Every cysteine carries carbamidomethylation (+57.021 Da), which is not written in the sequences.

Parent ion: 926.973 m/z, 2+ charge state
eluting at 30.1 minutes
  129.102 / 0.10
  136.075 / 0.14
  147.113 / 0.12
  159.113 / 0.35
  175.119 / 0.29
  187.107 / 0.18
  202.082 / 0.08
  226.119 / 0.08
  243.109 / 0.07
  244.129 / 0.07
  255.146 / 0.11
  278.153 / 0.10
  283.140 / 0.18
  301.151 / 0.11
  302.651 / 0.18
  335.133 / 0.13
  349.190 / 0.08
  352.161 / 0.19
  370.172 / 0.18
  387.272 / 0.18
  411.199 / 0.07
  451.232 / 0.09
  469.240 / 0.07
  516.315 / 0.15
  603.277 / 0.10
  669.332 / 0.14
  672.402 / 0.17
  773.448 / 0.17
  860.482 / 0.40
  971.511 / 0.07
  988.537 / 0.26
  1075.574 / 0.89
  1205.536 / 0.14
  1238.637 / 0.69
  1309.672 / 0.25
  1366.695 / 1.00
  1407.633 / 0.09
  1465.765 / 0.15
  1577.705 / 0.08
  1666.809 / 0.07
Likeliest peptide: SVGGSVGAYSQSTGVELVR
ID confidence: almost certain
PTMs: none; Elemental formula: C78H129N23O29; Monoisotopic mass: 1851.9327 Da; Share of listed intensity explained: 77%; Bond coverage: 15 of 18; Protein's organism: Echinococcus multilocularis; Order not shown by the fragments: S1-V2, G14-V15, L17-V18
What each peak is:
mz,ion
1366.695,y13
1075.574,y10
1238.637,y11
860.482,y8
159.113,a2
175.119,y1
988.537,y9
1309.672,y12
370.172,b5-H2O
387.272,y3
187.107,b2
283.140,b4-H2O
672.402,y6
773.448,y7
516.315,y4
1465.765,y14
136.075,imm. Y
301.151,b4
202.082,GGS internal
226.119,b3-H2O
971.511,y9-NH3
244.129,b3
469.240,b6-H2O

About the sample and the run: This one is from Echinococcus multilocularis. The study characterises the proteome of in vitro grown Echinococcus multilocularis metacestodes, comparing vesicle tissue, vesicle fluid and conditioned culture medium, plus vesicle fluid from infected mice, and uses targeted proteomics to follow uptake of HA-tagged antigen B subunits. Conditions of this sample: material: metacestode vesicle tissue; method: nanoLC C18, Q Exactive, data-dependent label-free. The digest was prepared with trypsin. The spectra were recorded with HCD fragmentation.